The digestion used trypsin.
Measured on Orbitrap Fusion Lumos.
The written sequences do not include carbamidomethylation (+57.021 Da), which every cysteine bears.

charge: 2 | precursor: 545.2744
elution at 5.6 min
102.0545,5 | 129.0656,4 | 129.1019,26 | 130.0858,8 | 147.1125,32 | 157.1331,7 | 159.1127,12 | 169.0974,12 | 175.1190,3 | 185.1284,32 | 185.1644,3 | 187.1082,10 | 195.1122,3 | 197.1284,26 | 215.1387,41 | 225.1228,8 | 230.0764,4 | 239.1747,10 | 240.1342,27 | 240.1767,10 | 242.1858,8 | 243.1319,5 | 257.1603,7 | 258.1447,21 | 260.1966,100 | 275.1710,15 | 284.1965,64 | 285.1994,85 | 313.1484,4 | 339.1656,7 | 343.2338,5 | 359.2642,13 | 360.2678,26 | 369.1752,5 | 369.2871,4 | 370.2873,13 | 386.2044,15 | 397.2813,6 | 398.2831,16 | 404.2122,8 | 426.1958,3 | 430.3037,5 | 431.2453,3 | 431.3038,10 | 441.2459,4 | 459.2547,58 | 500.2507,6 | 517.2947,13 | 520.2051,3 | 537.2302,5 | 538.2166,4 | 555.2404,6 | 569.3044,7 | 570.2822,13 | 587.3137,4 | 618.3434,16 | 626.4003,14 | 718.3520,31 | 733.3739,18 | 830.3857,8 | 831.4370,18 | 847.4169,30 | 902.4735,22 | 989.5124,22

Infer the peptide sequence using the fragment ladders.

Converting the precursor at m/z 545.2744 (2+) to neutral mass gives 1088.534 Da.

y ladder as read from the C-terminus, with water plus a proton (19.018) as the base:
y1 147.1125: +128.0947 = K
y2 275.1710: +128.0585 = Q
y3 404.2122: +129.0412 = E
y4 517.2947: +113.0825 = L/I
y5 618.3434: +101.0487 = T
y6 733.3739: +115.0305 = D
y7 847.4169: +114.0430 = N
The last y ion falls 242.12 short of MH+, which corresponds to a gap consistent with E + L/I, or K + N

Partial sequence: (242.12 Da)NDTLEQK. Mass does not tell L from I, so L stands for either.

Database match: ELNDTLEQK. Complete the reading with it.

EL weighs 242.127, for the gap of 242.12.
Whole peptide: calculated 1088.535 Da, measured 1088.534.

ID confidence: secure
Peak assignments:
102.05: a1
129.10: y1-H2O
130.09: y1-NH3
147.11: y1
215.14: a2
225.12: b2-H2O
243.13: b2
257.16: y2-H2O
258.14: y2-NH3
275.17: y2
339.17: b3-H2O
386.20: y3-H2O
404.21: y3
517.29: y4
555.24: b5-H2O
618.34: y5
733.37: y6
830.39: y7-NH3
847.42: y7
Looks chimeric with: VSALMQPSQK (2+), giving b2 187.11, y4 459.25, y5 587.31, y6 718.35, y7 831.44, y8 902.47, y9 989.51